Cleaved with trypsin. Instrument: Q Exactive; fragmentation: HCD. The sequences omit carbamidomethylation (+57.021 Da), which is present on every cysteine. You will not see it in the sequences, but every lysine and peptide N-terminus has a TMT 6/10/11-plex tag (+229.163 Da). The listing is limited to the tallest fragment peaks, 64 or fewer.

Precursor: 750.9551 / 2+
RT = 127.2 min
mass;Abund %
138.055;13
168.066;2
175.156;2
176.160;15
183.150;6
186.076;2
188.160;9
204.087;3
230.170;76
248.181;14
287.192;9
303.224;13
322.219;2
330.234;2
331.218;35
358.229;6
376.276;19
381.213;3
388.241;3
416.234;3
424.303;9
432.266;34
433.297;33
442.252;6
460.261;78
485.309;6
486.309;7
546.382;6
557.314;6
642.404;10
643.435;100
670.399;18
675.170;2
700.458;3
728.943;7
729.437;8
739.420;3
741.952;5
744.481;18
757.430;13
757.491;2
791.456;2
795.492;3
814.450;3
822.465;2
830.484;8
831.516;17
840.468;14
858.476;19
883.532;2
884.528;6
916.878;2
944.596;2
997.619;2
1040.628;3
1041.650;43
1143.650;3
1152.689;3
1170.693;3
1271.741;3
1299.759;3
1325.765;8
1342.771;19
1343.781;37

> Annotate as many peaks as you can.
376.276 → y1 +K
433.297 → y2 +G
546.382 → y3 +L
643.435 → y4 +P
744.481 → y5 +T
831.516 → y6 +S
944.596 → y7 +L
1041.650 → y8 +P
1170.693 → y9 +E
331.218 → b1 +T
460.261 → b2 +E
557.314 → b3 +P
670.399 → b4 +L
757.430 → b5 +S
858.476 → b6 +T
1152.689 → y9-H2O
442.252 → b2-H2O
739.420 → b5-H2O
840.468 → b6-H2O
303.224 → a1
432.266 → a2
642.404 → a4
729.437 → a5
830.484 → a6
741.952 → parent-H2O(2+)
230.170 → intact tag

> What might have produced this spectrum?
TEPLSTPLGK
Probability: 99%

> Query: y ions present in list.
y1, y2, y3, y4, y5, y6, y7, y8 and y9.

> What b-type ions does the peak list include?
b1, b2, b3, b4, b5 and b6.